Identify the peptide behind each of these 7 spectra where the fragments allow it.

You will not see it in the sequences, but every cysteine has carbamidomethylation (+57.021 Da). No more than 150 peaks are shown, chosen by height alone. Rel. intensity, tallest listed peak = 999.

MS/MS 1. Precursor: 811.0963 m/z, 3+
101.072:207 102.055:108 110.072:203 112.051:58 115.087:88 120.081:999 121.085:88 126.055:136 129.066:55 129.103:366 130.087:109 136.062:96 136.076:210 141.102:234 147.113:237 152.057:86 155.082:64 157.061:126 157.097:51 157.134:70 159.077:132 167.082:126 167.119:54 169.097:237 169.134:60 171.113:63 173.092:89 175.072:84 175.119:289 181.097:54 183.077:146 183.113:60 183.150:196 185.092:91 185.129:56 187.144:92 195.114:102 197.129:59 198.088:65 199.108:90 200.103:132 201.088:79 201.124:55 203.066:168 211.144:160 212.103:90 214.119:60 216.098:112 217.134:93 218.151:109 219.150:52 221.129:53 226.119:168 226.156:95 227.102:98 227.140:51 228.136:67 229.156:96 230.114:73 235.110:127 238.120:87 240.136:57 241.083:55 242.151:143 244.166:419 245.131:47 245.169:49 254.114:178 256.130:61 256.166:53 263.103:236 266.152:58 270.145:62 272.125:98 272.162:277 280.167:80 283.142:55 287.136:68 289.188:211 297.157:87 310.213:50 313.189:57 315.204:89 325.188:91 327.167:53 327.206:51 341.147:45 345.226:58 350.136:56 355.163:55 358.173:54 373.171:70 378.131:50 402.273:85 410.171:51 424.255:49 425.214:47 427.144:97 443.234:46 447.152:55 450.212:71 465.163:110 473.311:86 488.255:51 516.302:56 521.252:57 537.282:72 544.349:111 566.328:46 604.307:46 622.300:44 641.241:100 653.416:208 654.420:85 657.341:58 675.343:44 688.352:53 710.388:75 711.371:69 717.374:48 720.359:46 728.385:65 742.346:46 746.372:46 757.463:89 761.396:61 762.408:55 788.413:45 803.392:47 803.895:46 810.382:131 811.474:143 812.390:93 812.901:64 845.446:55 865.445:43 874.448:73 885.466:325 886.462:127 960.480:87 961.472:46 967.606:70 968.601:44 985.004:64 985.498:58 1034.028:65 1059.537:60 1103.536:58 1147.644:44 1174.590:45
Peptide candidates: {"TGLVNTAALQAQQS(+79.97)PLNVAAIAAK picked at isotope +1": "85%", "anything else": "15%"}
PTMs: phosphorylation on S14
Molecular formula: C102H177N30O36P
Calculated monoisotopic mass: 2429.2679 Da
Bond coverage: 10 of 23
Assignments: 147.113 -> y1+, 218.151 -> y2+, 289.188 -> y3+, 402.273 -> y4+, 473.311 -> y5+, 544.349 -> y6+, 757.463 -> y8+, 967.606 -> y10+, 159.077 -> b2+, 272.162 -> b3+, 129.103 -> y1-H2O+, 130.087 -> y1-NH3+, 201.124 -> y2-NH3+, 710.388 -> b8-H2O+, 711.371 -> b8-NH3+, 244.166 -> a3+, 101.072 -> immonium Q, 245.169 -> a3+ iso1, 968.601 -> y10+ iso1

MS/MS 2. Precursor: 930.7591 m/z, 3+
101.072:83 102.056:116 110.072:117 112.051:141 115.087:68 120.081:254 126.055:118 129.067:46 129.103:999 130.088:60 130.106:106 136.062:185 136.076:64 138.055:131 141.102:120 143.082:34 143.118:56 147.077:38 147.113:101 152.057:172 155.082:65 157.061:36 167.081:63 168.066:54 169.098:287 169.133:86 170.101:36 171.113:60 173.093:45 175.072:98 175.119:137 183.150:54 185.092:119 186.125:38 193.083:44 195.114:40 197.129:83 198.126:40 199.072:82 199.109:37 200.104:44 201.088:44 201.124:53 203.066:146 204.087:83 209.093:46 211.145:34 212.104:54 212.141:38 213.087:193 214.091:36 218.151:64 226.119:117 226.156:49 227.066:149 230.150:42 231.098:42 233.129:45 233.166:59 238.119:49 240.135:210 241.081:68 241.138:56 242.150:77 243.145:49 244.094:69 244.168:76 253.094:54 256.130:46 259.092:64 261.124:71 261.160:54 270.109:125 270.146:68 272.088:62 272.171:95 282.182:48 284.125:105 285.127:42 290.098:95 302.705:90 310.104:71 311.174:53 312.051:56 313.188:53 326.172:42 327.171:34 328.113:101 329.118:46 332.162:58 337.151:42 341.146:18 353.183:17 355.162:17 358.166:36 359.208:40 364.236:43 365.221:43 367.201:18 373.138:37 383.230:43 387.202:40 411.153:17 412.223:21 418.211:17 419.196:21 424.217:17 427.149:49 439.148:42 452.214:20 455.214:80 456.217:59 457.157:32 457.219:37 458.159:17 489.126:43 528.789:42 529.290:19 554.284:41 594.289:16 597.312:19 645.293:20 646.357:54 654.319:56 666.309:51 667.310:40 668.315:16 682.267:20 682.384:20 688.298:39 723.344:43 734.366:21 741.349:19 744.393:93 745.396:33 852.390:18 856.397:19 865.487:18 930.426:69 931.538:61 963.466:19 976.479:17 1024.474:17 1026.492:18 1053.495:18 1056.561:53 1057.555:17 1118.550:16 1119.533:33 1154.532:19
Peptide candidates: {"ILHDTADQELT(+79.97)DDGEPSKPNTDVAK picked at isotope +1": "30%", "ILHDT(+79.97)ADQELTDDGEPSKPNTDVAK picked at isotope +1": "20%", "anything else": "50%"}
The doubt is over which residue is modified.
Assignments, taking the likeliest candidate: 147.113 -> y1+, 218.151 -> y2+, 744.393 -> y7+, 1056.561 -> y10+, 528.789 -> y10++, 364.236 -> b3+, 240.135 -> b4++, 326.172 -> b6++, 129.103 -> y1-H2O+, 130.088 -> y1-NH3+, 201.124 -> y2-NH3+, 963.466 -> y18-H3PO4++, 1118.550 -> b10-H2O+, 1119.533 -> b10-NH3+, 930.426 -> p+++, 101.072 -> immonium Q, 102.056 -> immonium E, 110.072 -> immonium H, 130.106 -> y1-H2O+ iso1, 529.290 -> y10++ iso1, 745.396 -> y7+ iso1, 1057.555 -> y10+ iso1

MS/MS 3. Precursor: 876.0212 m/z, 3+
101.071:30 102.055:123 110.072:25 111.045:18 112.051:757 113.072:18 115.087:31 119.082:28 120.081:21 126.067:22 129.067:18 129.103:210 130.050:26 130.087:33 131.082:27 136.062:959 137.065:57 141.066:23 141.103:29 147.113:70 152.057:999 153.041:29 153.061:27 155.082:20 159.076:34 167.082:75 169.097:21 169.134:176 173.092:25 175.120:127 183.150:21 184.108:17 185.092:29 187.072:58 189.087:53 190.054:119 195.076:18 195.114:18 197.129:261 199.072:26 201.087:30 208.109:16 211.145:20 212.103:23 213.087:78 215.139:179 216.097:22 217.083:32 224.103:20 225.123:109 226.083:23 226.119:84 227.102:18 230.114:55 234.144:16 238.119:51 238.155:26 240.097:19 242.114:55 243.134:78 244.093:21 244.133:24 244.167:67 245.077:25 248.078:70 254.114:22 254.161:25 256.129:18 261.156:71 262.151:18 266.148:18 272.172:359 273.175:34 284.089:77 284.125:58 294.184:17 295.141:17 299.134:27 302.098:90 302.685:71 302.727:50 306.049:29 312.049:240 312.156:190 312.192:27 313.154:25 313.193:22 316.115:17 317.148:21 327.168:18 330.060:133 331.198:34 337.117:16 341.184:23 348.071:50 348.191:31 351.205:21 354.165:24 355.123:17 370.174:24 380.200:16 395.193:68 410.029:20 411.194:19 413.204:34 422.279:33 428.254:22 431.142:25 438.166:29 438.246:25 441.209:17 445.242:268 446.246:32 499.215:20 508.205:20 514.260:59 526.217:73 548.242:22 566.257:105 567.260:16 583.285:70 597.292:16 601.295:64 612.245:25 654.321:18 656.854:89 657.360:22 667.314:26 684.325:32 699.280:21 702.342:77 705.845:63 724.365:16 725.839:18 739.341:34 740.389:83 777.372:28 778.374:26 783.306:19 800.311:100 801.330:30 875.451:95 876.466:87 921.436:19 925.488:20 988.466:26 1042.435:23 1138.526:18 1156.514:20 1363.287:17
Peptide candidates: {"ELEGDEAGTGTPVDTS(+79.97)SVTSS(+79.97)PSNK picked at isotope +1": "25%", "ELEGDEAGTGTPVDT(+79.97)SSVTSS(+79.97)PSNK picked at isotope +1": "25%", "ELEGDEAGTGTPVDTSS(+79.97)VTSS(+79.97)PSNK picked at isotope +1": "25%", "ELEGDEAGTGT(+79.97)PVDTSSVTSS(+79.97)PSNK picked at isotope +1": "15%", "anything else": "10%"}
The doubt is over which residue is modified.
Assignments, taking the likeliest candidate: 147.113 -> y1+, 261.156 -> y2+, 131.082 -> y2++, 348.191 -> y3+, 445.242 -> y4+, 612.245 -> y5+, 699.280 -> y6+, 800.311 -> y7+, 783.306 -> y14++, 243.134 -> b2+, 801.330 -> b8+, 129.103 -> y1-H2O+, 130.087 -> y1-NH3+, 244.133 -> y2-NH3+, 514.260 -> y5-H3PO4+, 601.295 -> y6-H3PO4+, 702.342 -> y7-H3PO4+, 225.123 -> b2-H2O+, 354.165 -> b3-H2O+, 411.194 -> b4-H2O+, 526.217 -> b5-H2O+, 1042.435 -> b11-H2O+, 102.055 -> a1+, 215.139 -> a2+, 446.246 -> y4+ iso1

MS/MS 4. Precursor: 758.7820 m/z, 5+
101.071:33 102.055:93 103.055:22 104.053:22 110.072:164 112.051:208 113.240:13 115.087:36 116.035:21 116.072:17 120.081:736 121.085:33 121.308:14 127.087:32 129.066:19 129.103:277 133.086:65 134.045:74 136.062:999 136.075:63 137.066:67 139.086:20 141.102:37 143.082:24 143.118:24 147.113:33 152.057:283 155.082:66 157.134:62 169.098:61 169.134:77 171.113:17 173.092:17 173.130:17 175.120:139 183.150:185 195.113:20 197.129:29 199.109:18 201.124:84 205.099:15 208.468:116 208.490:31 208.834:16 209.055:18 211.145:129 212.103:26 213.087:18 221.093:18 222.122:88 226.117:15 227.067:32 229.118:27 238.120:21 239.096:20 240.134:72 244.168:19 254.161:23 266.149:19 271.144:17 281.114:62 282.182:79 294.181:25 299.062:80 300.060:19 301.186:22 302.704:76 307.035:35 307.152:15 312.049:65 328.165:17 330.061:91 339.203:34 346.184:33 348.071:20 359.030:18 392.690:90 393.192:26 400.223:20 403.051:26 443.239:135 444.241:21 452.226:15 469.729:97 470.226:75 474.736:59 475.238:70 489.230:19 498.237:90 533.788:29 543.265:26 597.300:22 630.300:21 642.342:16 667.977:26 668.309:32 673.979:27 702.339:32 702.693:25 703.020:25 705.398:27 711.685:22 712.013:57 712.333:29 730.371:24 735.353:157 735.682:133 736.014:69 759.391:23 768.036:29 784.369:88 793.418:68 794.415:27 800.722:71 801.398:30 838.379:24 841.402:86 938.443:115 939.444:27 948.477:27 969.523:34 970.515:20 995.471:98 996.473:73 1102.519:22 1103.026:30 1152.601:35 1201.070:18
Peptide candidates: {"RPREPNES(+79.97)PPPEAHPTFIAPVPLAIGPGPGSGSSHR picked at isotope +1": "90%"}
PTMs: phosphorylation on S8
Molecular formula: C164H255N50O52P
Calculated monoisotopic mass: 3787.8584 Da
Bond coverage: 12 of 35
Assignments: 175.120 -> y1+, 543.265 -> y5+, 630.300 -> y6+, 784.369 -> y8+, 392.690 -> y8++, 841.402 -> y9+, 938.443 -> y10+, 469.729 -> y10++, 995.471 -> y11+, 498.237 -> y11++, 793.418 -> y17++, 254.161 -> b2+, 673.979 -> b17+++, 711.685 -> b18+++, 1102.519 -> b19++, 735.353 -> b19+++, 800.722 -> b21+++, 489.230 -> y11-H2O++, 948.477 -> b8-H3PO4+, 474.736 -> b8-H3PO4++, 212.103 -> internal-GPG, 282.182 -> internal-IAP, 294.181 -> internal-PVP, 339.203 -> internal-AIGP, 102.055 -> immonium E, 110.072 -> immonium H, 120.081 -> immonium F, 121.085 -> immonium F iso1, 393.192 -> y8++ iso1, 470.226 -> y10++ iso1, 475.238 -> b8-H3PO4++ iso1, 712.013 -> b18+++ iso1, 735.682 -> b19+++ iso1, 736.014 -> b19+++ iso2, 939.444 -> y10+ iso1, 996.473 -> y11+ iso1, 1103.026 -> b19++ iso1

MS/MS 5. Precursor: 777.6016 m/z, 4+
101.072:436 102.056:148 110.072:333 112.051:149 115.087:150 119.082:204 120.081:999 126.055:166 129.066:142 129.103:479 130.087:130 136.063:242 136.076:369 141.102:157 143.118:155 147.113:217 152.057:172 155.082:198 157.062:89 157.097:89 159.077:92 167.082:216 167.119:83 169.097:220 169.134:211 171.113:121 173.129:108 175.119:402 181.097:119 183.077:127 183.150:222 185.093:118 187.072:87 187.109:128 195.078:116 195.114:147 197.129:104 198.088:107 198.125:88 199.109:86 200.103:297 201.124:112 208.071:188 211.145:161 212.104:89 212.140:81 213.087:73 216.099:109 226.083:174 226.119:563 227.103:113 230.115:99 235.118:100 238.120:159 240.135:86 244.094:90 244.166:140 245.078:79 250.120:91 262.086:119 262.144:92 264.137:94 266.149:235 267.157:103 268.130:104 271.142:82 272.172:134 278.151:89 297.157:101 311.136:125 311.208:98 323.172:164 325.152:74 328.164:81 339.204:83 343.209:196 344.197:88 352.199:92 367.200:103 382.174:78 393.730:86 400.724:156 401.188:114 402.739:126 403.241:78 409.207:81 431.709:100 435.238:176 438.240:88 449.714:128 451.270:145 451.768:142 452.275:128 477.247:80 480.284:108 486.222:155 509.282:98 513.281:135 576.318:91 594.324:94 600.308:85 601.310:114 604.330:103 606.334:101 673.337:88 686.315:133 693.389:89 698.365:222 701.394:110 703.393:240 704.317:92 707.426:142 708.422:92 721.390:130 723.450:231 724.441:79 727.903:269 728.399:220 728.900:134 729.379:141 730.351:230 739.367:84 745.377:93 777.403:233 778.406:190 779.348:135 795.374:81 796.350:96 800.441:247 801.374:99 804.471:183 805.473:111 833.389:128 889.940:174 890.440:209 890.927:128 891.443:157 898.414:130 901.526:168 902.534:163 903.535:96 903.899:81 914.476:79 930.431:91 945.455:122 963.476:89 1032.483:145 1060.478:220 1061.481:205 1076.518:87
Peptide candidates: {"HRDSASSFTAPSPPTAAS(+79.97)FVNPPPPS(+79.97)PAR picked at isotope +1": "45%", "HRDSASSFTAPS(+79.97)PPTAASFVNPPPPS(+79.97)PAR picked at isotope +1": "25%", "anything else": "30%"}
The doubt is over which residue is modified.
Assignments, taking the likeliest candidate: 175.119 -> y1+, 343.209 -> y3+, 704.317 -> y6+, 801.374 -> y7+, 401.188 -> y7++, 898.414 -> y8+, 449.714 -> y8++, 1060.478 -> b10+, 509.282 -> y5-H3PO4+, 606.334 -> y6-H3PO4+, 686.315 -> y6-H2O+, 703.393 -> y7-H3PO4+, 352.199 -> y7-H3PO4++, 800.441 -> y8-H3PO4+, 400.724 -> y8-H3PO4++, 914.476 -> y9-H3PO4+, 486.222 -> b9-H2O++, 1032.483 -> a10+, 367.200 -> internal-PPTA, 110.072 -> immonium H, 120.081 -> immonium F, 1061.481 -> b10+ iso1

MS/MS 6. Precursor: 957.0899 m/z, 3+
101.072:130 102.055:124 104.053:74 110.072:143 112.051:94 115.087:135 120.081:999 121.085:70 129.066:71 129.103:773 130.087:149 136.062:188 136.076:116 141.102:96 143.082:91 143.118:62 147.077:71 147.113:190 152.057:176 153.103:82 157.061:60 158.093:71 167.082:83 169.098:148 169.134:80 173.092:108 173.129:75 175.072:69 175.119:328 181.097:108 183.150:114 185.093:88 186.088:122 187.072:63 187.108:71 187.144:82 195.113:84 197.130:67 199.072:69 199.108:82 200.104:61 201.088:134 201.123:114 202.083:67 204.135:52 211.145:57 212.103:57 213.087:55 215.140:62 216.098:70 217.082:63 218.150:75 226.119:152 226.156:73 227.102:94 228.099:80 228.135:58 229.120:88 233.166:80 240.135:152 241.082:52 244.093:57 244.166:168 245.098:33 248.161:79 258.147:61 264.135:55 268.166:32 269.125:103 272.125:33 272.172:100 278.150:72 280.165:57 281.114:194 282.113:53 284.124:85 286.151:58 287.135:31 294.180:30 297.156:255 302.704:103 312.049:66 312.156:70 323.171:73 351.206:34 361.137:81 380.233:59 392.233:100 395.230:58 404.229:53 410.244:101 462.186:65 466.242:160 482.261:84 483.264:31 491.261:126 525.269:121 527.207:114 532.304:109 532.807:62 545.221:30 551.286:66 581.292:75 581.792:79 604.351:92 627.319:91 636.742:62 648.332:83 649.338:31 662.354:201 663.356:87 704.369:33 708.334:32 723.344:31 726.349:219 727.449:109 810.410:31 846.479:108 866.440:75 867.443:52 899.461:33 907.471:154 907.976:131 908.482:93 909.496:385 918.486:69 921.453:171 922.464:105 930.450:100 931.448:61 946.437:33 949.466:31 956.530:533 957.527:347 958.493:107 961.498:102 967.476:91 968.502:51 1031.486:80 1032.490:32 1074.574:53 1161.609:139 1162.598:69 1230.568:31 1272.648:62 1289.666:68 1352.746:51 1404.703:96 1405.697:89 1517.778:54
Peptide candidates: {"SSADTTPPPQLDTLS(+79.97)NMTGFPM(+15.99)SFTK picked at isotope +2": "40%", "SSADTT(+79.97)PPPQLDTLSNMTGFPM(+15.99)SFTK picked at isotope +2": "35%", "SSADTTPPPQLDT(+79.97)LSNMTGFPM(+15.99)SFTK picked at isotope +2": "15%", "anything else": "10%"}
The doubt is over which residue is modified.
Assignments, taking the likeliest candidate: 147.113 -> y1+, 248.161 -> y2+, 395.230 -> y3+, 482.261 -> y4+, 726.349 -> y6+, 930.450 -> y8+, 1031.486 -> y9+, 175.072 -> b2+, 361.137 -> b4+, 462.186 -> b5+, 129.103 -> y1-H2O+, 130.087 -> y1-NH3+, 662.354 -> y6-CH4SO+, 708.334 -> y6-H2O+, 866.440 -> y8-CH4SO+, 157.061 -> b2-H2O+, 228.099 -> b3-H2O+, 545.221 -> b6-H2O+, 147.077 -> a2+, 101.072 -> immonium Q, 104.053 -> immonium M, 120.081 -> immonium F, 121.085 -> immonium F iso1, 483.264 -> y4+ iso1, 663.356 -> y6-CH4SO+ iso1, 867.443 -> y8-CH4SO+ iso1, 931.448 -> y8+ iso1, 1032.490 -> y9+ iso1

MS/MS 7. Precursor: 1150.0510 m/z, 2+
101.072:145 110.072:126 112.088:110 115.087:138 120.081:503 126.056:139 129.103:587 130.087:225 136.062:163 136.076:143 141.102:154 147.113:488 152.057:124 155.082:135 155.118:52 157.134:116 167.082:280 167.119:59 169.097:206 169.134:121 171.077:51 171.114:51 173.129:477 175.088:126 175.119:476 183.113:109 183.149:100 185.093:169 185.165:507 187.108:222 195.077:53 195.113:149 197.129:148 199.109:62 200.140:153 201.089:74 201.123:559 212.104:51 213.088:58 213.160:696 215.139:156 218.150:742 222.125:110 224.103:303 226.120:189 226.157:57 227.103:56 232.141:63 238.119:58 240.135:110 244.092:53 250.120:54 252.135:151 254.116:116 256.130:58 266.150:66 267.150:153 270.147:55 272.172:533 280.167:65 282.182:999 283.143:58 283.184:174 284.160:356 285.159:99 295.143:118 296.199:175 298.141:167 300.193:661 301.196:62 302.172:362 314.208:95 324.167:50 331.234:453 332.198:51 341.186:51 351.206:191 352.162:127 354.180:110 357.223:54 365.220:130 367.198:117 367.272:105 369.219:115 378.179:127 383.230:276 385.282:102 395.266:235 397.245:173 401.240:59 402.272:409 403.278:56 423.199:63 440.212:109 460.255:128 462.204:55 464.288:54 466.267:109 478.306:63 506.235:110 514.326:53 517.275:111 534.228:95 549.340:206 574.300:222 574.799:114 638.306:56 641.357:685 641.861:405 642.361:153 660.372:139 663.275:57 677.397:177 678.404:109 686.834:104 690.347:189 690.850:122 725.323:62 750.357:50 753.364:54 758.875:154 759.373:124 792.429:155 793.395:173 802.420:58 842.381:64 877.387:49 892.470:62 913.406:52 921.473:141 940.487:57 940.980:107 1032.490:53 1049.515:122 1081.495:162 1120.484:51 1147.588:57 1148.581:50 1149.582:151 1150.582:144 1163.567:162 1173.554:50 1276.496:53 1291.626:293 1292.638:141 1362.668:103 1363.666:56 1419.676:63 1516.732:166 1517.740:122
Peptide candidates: {"VLSITTS(+79.97)PGAGANQEDQFALAK picked at isotope +1": "80%", "VLSIT(+79.97)TSPGAGANQEDQFALAK picked at isotope +1": "10%", "VLSITT(+79.97)SPGAGANQEDQFALAK picked at isotope +1": "5%"}
The doubt is over which residue is modified.
Assignments, taking the likeliest candidate: 147.113 -> y1+, 218.150 -> y2+, 331.234 -> y3+, 402.272 -> y4+, 549.340 -> y5+, 677.397 -> y6+, 792.429 -> y7+, 921.473 -> y8+, 1049.515 -> y9+, 1163.567 -> y10+, 1291.626 -> y12+, 1362.668 -> y13+, 1419.676 -> y14+, 1516.732 -> y15+, 758.875 -> y15++, 842.381 -> y16++, 213.160 -> b2+, 300.193 -> b3+, 514.326 -> b5+, 129.103 -> y1-H2O+, 130.087 -> y1-NH3+, 200.140 -> y2-H2O+, 201.123 -> y2-NH3+, 314.208 -> y3-NH3+, 660.372 -> y6-NH3+, 1032.490 -> y9-NH3+, 750.357 -> y15-NH3++, 793.395 -> y16-H3PO4++, 282.182 -> b3-H2O+, 395.266 -> b4-H2O+, 185.165 -> a2+, 155.082 -> internal-PG, 197.129 -> internal-IT-H2O, 215.139 -> internal-IT, 226.120 -> internal-PGA, 244.092 -> internal-DQ, 283.143 -> internal-PGAG, 284.160 -> internal-SIT-H2O, 302.172 -> internal-SIT, 332.198 -> internal-FAL, 354.180 -> internal-PGAGA, 460.255 -> internal-QFAL, 101.072 -> immonium Q, 120.081 -> immonium F, 283.184 -> b3-H2O+ iso1, 301.196 -> b3+ iso1, 403.278 -> y4+ iso1, 678.404 -> y6+ iso1, 759.373 -> y15++ iso1, 1292.638 -> y12+ iso1, 1363.666 -> y13+ iso1, 1517.740 -> y15+ iso1

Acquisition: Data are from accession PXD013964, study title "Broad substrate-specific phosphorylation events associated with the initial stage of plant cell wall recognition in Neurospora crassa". Derived from Neurospora crassa. Proteins were proteolysed with trypsin. Acquisition was done on Q Exactive.